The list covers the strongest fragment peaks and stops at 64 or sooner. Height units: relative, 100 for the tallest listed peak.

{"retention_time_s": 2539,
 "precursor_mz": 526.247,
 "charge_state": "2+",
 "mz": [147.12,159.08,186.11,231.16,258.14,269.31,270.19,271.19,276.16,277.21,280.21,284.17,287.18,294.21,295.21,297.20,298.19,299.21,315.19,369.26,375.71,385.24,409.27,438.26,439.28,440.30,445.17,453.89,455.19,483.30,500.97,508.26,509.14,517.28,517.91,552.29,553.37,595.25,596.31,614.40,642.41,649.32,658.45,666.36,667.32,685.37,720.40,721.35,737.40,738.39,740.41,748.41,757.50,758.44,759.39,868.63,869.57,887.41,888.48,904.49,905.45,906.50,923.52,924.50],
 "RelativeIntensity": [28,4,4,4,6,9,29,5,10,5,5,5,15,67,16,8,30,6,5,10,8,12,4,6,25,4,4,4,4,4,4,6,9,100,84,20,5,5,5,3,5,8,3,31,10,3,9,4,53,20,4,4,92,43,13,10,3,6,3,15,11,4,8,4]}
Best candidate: QWANLM[+31.9898]EK [probable, 90%]
Modified residues: dioxidation on M6
Formula: C45H70N12O15S
Calculated mass: 1050.4804 Da
Matched intensity: 46%
Residues the ladder does not order: none
Peak annotations: y1 147.12; y2 276.16; y3 439.28; y4 552.29; y5 666.36; y6 737.40; y7 923.52; b2 315.19; y2-H2O 258.14; y5-NH3 649.32; y6-NH3 720.40; b2-H2O 297.20; b2-NH3 298.19; b4-NH3 483.30; b5-H2O 595.25; b7-H2O 887.41; a2 287.18; a6 748.41; b3-NH3 or y6++ 369.26; p-H2O++ 517.28; imm W 159.08; y3 M+1 440.30; y4 M+1 553.37; y5 M+1 667.32; y6-NH3 M+1 721.35; y6 M+1 738.39; y7 M+1 924.50

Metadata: Sample details: material: plasma extracellular vesicles. Proteins were proteolysed with trypsin. How were the spectra acquired? On Orbitrap Fusion Lumos, using HCD. Fragment m/z values are accurate only to about 0.5.